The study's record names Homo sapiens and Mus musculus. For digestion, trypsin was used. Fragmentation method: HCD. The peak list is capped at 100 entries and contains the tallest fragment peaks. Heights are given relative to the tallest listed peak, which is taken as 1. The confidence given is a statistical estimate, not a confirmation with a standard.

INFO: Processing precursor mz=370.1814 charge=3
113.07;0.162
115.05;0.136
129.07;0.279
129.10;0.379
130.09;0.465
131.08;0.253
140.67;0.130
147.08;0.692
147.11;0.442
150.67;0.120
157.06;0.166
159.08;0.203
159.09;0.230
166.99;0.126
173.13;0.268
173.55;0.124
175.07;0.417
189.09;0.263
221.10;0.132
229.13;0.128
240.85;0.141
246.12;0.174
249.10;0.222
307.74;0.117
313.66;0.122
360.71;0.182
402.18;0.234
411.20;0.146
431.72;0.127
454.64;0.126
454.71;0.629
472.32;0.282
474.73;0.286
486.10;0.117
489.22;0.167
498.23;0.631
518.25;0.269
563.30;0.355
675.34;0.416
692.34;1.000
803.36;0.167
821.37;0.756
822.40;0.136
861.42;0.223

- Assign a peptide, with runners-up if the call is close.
  ISSEEERMK (confident, 99%)

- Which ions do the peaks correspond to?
  129.10 is y1-18 | 130.09 is y1-17 | 147.08 is internal SS-28 | 147.11 is y1 | 157.06 is internal SS-18 | 173.13 is a2 | 175.07 is internal SS | 402.18 is y6-18^2 | 411.20 is y6^2 | 454.71 is y7^2 | 489.22 is y8-18^2 | 498.23 is y8^2 | 563.30 is y4 | 692.34 is y5 | 803.36 is y6-18 | 821.37 is y6

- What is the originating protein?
  MICOS complex subunit Mic19 (Chchd3, Q9CRB9, Mus musculus), residues 111 to 119.